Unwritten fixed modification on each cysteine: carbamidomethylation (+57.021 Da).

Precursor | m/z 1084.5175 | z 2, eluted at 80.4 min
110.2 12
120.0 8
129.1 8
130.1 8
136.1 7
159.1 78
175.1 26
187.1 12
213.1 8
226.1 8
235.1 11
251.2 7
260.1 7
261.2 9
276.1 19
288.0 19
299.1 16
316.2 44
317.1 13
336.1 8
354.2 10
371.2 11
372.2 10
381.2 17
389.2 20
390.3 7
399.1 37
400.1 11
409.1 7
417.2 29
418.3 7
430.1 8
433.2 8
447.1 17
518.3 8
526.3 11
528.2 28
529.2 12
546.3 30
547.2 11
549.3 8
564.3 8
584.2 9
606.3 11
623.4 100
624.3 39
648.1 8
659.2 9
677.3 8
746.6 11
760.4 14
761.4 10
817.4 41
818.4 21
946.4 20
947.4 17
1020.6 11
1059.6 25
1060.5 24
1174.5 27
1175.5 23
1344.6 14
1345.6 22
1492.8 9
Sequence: ETWEMFGIDIEGHPHLTR [0.99]
PTMs: none; Monoisotopic mass: 2167.0157 Da; Error: +2.2 ppm; Share of listed intensity explained: 65%; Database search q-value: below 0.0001; Neutral mass: 2167.020 Da; Order taken from the database: E1-W3, G7-I8
Identified fragments: imm F 120.0; imm W 159.1; y1 175.1; b2-H2O 213.1; y2 276.1; y3-H2O 371.2; y3 389.2; y3 13C 390.3; b3-H2O 399.1; b3-H2O 13C 400.1; b3 417.2; b3 13C 418.3; a4 518.3; y4 526.3; b4-H2O 528.2; b4-H2O 13C 529.2; b4 546.3; b4 13C 547.2; y5-NH3 606.3; y5 623.4; y5 13C 624.3; b5-H2O 659.2; b5 677.3; y13(2+) 746.6; y6 760.4; y7 817.4; y7 13C 818.4; y8 946.4; y9 1059.6; y10 1174.5; y10 13C 1175.5; y12 1344.6

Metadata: The sample derives from Salmonella phage SPN3US. Cells pelleted, boiled in SDS buffer, separated on 12% SDS-PAGE, each lane cut into six slices, reduced (TCEP), alkylated (iodoacetamide), trypsin digested in gel; HPLC-ESI-MS/MS on Orbitrap Fusion Lumos. The sample: material: cells; medium: M9CA medium with glucose. Protease: trypsin. Mass spectrometer: Orbitrap Fusion Lumos. Fragment masses are of low resolution, good to about 0.5 m/z.